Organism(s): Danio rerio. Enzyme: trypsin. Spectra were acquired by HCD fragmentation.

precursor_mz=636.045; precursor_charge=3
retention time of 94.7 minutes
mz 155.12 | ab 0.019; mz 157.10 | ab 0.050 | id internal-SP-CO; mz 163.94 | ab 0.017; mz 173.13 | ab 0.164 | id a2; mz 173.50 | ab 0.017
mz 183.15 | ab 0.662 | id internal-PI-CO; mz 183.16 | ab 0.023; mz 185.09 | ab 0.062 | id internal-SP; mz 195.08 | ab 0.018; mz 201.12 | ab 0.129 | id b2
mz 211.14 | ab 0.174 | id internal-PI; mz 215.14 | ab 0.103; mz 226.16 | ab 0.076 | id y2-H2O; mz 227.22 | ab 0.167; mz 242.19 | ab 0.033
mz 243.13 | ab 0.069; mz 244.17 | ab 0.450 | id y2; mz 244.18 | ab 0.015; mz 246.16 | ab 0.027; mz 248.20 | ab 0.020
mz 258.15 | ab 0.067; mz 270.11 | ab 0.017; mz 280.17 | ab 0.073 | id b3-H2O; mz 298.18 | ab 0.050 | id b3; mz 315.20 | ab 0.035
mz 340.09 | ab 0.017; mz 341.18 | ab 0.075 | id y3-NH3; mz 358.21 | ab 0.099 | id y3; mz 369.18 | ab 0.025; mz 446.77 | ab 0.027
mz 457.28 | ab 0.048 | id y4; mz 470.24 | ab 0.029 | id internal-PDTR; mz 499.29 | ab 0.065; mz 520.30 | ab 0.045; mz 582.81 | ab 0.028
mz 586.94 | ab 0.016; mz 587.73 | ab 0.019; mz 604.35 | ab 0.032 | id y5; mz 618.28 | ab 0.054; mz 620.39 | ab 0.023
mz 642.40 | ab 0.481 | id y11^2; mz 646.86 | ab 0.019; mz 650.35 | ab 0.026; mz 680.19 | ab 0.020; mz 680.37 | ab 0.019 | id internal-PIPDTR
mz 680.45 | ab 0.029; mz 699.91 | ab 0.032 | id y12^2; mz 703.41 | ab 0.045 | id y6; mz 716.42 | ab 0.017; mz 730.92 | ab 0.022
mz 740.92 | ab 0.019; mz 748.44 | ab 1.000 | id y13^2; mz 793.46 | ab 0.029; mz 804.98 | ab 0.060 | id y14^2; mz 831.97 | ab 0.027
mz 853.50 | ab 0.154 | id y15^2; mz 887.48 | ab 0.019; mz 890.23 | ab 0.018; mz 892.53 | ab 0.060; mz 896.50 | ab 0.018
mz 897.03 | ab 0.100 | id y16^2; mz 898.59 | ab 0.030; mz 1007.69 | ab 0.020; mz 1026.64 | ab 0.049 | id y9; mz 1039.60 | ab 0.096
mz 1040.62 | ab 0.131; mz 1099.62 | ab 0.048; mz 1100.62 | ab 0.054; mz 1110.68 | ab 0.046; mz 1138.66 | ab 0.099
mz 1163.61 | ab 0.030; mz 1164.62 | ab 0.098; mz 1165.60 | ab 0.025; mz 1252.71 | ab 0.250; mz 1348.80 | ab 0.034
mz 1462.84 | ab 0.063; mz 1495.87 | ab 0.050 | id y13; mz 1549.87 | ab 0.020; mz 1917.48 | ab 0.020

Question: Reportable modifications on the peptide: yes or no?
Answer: The answer is no.

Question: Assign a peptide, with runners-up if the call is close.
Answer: {"ISPIPDTRPLLVFVNPK": 0.99}